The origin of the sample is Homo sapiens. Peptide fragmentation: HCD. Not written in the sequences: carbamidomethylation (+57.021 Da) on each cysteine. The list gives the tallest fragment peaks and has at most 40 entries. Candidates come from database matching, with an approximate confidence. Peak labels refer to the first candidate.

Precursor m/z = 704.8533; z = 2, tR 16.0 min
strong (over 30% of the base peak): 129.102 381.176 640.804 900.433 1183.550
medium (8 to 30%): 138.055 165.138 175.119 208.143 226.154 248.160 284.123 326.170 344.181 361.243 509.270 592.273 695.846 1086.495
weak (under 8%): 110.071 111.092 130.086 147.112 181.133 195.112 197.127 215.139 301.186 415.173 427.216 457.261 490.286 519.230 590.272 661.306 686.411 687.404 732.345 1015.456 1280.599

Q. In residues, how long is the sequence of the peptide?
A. It contains 14 residues.

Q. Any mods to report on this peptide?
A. No, there is none to report.

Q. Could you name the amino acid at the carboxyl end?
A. The residue is arginine (R).

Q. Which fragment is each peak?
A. 175.12 is y1; 195.11 is int(PP); 208.14 is b2-H2O; 226.15 is b2; 284.12 is int(PAD); 381.18 is int(PPAD); 415.17 is y3-NH3; 509.27 is b5; 519.23 is y4; 590.27 is y5; 592.27 is y12²⁺; 640.80 is y13²⁺; 661.31 is y6; 695.85 is parent-H2O²⁺; 732.35 is y7; 900.43 is y9; 1015.46 is y10; 1086.50 is y11; 1183.55 is y12; 1280.60 is y13

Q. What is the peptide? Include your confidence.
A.
  KPPADPAAAASPCR (confidence 0.99)

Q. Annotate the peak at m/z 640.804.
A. The peak at m/z 640.804 belongs to y13²⁺, i.e. the last 13 residues (PPADPAAAASPCR), charge 2+.

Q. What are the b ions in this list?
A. b2 and b5.

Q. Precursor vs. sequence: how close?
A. The m/z calculates to 704.8537, so the error is -0.6 ppm.